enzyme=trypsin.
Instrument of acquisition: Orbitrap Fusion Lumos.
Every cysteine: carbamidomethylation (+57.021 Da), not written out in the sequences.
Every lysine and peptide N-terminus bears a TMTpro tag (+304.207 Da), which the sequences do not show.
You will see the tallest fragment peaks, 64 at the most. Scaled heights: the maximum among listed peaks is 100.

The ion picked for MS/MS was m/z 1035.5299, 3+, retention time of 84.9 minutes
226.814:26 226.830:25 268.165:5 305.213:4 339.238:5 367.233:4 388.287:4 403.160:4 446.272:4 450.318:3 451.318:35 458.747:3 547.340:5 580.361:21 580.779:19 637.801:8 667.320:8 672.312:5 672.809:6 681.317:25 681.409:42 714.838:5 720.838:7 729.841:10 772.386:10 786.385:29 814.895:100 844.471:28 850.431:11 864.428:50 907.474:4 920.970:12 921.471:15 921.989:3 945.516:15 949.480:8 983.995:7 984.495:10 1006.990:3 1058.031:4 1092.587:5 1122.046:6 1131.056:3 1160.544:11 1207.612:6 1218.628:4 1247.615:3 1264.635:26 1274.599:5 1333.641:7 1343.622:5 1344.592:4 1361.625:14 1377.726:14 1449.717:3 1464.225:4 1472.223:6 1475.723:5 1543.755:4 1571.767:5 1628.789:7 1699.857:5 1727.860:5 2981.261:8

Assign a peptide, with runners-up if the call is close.
1. YRYEEDNSPLGVIGS[+27.9949]FTYTEK - 90%

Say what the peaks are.
268.165  internal PLG
305.213  intact tag
367.233  internal PLGV
451.318  y1
458.747  b4++
580.361  y2
580.779  b6++
637.801  b7++
672.312  b8-H2O++
672.809  b8-NH3++
681.317  b8++
681.409  y3
720.838  b9-H2O++
729.841  b9++
786.385  b10++
814.895  b11++
844.471  y4
864.428  b12++
907.474  y14-NH3++
920.970  b13++
921.471  b13++ M+1
945.516  y5
949.480  b14++
1006.990  b15++
1092.587  y6
1122.046  b17-H2O++
1131.056  b17++
1160.544  b6
1207.612  y7
1247.615  y8-NH3
1264.635  y8
1274.599  b7
1343.622  b8-H2O
1344.592  b8-NH3
1361.625  b8
1377.726  y9
1571.767  b10
1628.789  b11
1699.857  a12
1727.860  b12

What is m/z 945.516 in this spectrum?
Peak m/z 945.516 -> y5: the last 5 residues (TYTEK), charge 1+.

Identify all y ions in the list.
y1, y2, y3, y4, y5, y6, y7, y8 and y9.